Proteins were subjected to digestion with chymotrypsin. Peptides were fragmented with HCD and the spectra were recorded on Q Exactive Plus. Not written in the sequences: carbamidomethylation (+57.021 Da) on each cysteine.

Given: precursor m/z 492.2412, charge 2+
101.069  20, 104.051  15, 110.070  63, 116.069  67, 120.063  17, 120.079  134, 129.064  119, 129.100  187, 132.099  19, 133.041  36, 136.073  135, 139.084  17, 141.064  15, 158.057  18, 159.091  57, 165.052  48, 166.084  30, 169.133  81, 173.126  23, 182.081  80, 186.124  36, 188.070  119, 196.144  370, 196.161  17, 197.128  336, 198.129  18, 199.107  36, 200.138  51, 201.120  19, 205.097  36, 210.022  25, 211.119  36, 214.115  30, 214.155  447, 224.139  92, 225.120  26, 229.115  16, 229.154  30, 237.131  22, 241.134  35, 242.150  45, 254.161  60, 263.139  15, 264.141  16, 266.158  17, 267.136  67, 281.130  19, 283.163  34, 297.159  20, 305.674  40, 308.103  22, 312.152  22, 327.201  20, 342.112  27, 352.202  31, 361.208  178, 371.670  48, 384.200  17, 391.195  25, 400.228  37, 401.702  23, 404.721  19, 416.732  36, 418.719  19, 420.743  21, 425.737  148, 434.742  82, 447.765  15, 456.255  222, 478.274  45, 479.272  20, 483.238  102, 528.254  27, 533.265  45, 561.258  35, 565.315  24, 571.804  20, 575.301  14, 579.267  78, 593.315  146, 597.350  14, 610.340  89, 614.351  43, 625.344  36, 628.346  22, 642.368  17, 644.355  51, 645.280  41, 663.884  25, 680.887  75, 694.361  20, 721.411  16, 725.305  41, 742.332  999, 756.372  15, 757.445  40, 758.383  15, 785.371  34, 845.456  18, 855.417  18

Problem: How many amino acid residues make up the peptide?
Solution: Its length is 7 residues.

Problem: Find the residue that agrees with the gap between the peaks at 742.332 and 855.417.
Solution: The observed gap, 113.085, agrees with the residue mass of leucine or isoleucine (L/I), 113.084.

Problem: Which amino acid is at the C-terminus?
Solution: Y, that is, tyrosine.

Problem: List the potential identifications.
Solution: QIPRFCY 99%

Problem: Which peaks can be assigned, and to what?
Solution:
- 742.332: y5
- 214.155: a2
- 136.073: imm. Y
- 120.079: imm. F
- 483.238: prec-H2O^2
- 224.139: b2-H2O
- 182.081: y1
- 371.670: y5^2
- 478.274: b4-NH3
- 242.150: b2
- 725.305: y5-NH3
- 645.280: y4
- 625.344: b5-NH3
- 561.258: int. PRFC
- 785.371: b6-NH3
- 342.112: y2
- 225.120: b2-NH3
- 401.702: b6^2
- 101.069: a1
- 855.417: y6
- 642.368: b5

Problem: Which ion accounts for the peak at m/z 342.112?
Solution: Peak m/z 342.112 -> y2: the last 2 residues (CY), charge 1+.

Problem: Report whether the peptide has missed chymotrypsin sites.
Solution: The number of missed sites is 1: after F5.

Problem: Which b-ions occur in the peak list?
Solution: b2, b5 and b6.